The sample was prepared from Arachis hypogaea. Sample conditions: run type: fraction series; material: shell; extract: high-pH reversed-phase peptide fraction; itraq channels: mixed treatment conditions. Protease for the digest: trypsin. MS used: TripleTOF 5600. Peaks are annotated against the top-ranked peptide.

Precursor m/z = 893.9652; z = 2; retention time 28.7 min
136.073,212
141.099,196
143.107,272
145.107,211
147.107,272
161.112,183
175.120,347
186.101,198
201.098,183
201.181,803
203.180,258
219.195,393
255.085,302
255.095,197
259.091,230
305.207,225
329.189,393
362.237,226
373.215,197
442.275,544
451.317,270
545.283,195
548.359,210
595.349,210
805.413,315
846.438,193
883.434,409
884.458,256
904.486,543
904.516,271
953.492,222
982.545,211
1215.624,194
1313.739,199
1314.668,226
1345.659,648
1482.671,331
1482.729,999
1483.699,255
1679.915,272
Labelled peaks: 136.073 -> imm Y, 175.120 -> y1, 329.189 -> y3, 362.237 -> b1, 442.275 -> y4, 805.413 -> y7, 883.434 -> b6, 904.486 -> y8, 1345.659 -> b10
Putative peptide: (+304.21)-GGTFTDVYAEIPGR [90%]
Mods: an iTRAQ 8-plex tag on the N-terminus
Elemental formula: C73[13C]7H123N20[15N]O25
Theoretical neutral mass: 1785.9204 Da
Precursor error: -2.6 ppm
Share of listed intensity explained: 30%
Source protein: 5-oxoprolinase (Ahy_A02g008171, A0A445EEG1)
Protein's organism: Arachis hypogaea